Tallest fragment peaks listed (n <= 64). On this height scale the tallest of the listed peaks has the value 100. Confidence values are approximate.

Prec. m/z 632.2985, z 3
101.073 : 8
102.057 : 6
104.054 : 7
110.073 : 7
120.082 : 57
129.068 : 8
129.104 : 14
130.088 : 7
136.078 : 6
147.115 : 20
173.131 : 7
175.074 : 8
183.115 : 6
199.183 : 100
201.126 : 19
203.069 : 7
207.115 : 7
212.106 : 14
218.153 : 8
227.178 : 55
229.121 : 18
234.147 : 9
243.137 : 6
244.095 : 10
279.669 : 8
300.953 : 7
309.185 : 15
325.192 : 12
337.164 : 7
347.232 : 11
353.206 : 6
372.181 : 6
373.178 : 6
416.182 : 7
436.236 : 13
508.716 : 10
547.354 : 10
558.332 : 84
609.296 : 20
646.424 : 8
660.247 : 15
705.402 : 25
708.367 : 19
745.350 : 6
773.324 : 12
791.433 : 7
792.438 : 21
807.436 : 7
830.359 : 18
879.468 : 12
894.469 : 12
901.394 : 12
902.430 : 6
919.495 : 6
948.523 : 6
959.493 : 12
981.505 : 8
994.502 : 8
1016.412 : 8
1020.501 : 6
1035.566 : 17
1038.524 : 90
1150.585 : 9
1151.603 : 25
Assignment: MFHEDIGADSSFPNLSK 0.99
PTMs: none | Theoretical neutral mass: 1893.8567 Da | Precursor error: +8.9 ppm | Share of listed intensity explained: 39% | Bonds covered: 11 of 16 | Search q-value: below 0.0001 | From protein: Isoleucine--tRNA ligase (ileS, A0ABP2B3B0)
Peak annotations:
101.073 : 8 "?"
102.057 : 6 "immonium E"
104.054 : 7 "immonium M"
110.073 : 7 "immonium H"
120.082 : 57 "immonium F"
129.068 : 8 "?"
129.104 : 14 "y1-18"
130.088 : 7 "y1-17"
136.078 : 6 "?"
147.115 : 20 "y1"
173.131 : 7 "?"
175.074 : 8 "?"
183.115 : 6 "?"
199.183 : 100 "?"
201.126 : 19 "?"
203.069 : 7 "?"
207.115 : 7 "?"
212.106 : 14 "?"
218.153 : 8 "?"
227.178 : 55 "?"
229.121 : 18 "?"
234.147 : 9 "y2"
243.137 : 6 "?"
244.095 : 10 "int. GAD"
279.669 : 8 "y5(2+)"
300.953 : 7 "?"
309.185 : 15 "?"
325.192 : 12 "int. PNL"
337.164 : 7 "?"
347.232 : 11 "y3"
353.206 : 6 "y6(2+)"
372.181 : 6 "?"
373.178 : 6 "?"
416.182 : 7 "b3"
436.236 : 13 "?"
508.716 : 10 "b9(2+)"
547.354 : 10 "?"
558.332 : 84 "y5"
609.296 : 20 "?"
646.424 : 8 "?"
660.247 : 15 "b5"
705.402 : 25 "y6"
708.367 : 19 "?"
745.350 : 6 "?"
773.324 : 12 "?"
791.433 : 7 "?"
792.438 : 21 "y7"
807.436 : 7 "?"
830.359 : 18 "b7"
879.468 : 12 "y8"
894.469 : 12 "?"
901.394 : 12 "b8"
902.430 : 6 "?"
919.495 : 6 "?"
948.523 : 6 "?"
959.493 : 12 "?"
981.505 : 8 "?"
994.502 : 8 "y9"
1016.412 : 8 "b9"
1020.501 : 6 "?"
1035.566 : 17 "?"
1038.524 : 90 "?"
1150.585 : 9 "?"
1151.603 : 25 "?"
Probable co-eluting peptide: ILGSSVVGFEEK [z=2] - b2 227.178, y5 609.296, y6 708.367, y7 807.436, y8 894.469, y9 981.505, y10 1038.524, y11 1151.603

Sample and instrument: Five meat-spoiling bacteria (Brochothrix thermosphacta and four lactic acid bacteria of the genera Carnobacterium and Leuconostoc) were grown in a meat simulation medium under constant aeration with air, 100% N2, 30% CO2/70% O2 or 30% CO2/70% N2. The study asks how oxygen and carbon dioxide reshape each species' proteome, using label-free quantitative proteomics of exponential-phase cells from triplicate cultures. The sample: material: bacterial cells; medium: meat simulation medium; time: exponential growth phase. Digest: trypsin. Mass spectrometer: Q Exactive HF-X. Fragmentation method: HCD.